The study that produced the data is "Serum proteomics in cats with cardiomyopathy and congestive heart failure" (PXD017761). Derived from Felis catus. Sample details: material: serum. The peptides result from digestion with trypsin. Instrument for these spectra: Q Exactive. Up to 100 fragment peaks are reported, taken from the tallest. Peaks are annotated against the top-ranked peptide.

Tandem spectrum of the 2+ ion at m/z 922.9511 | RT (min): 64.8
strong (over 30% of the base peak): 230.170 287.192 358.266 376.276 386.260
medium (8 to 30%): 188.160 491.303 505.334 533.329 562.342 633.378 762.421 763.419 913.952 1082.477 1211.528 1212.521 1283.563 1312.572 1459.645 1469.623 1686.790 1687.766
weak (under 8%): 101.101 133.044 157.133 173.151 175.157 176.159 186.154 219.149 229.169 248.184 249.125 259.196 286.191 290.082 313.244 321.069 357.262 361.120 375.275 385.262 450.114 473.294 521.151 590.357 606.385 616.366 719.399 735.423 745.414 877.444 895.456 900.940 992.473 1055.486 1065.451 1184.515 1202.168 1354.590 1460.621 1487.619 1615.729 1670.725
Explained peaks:
133.044  imm(C(cam))
230.170  cleaved tag
249.125  int. FT
259.196  a1
287.192  b1
290.082  int. EC[+57.0215]
321.069  int. C[+57.0215]C[+57.0215]
358.266  a2
361.120  int. C[+57.0215]EA
376.276  y1
386.260  b2
450.114  int. EC[+57.0215]C[+57.0215]
473.294  y2-H2O
491.303  y2
505.334  a3
521.151  int. C[+57.0215]C[+57.0215]EA
533.329  b3
562.342  y3
616.366  b4-H2O
633.378  y4
735.423  a5
745.414  b5-H2O
762.421  y5
763.419  b5
913.952  p-H2O++
1082.477  y7
1211.528  y8
1212.521  b8
1283.563  b9
1312.572  y9
1354.590  b10
1459.645  y10
1469.623  b11
Assignment: [+229.1629]-GVFTEC[+57.0215]C[+57.0215]EAADK[+229.1629]
Reliability: 99%
Other contenders: none
Modified residues: a TMT 6/10/11-plex tag on the N-terminus, carbamidomethylation on C6, carbamidomethylation on C7 and a TMT 6/10/11-plex tag on K12; Elemental formula: C72[13C]8H127N17[15N]2O26S2; Precursor mass error: +1.4 ppm; Protein: Albumin (ALB, P49064); Residues: 187-198; Organism: Felis catus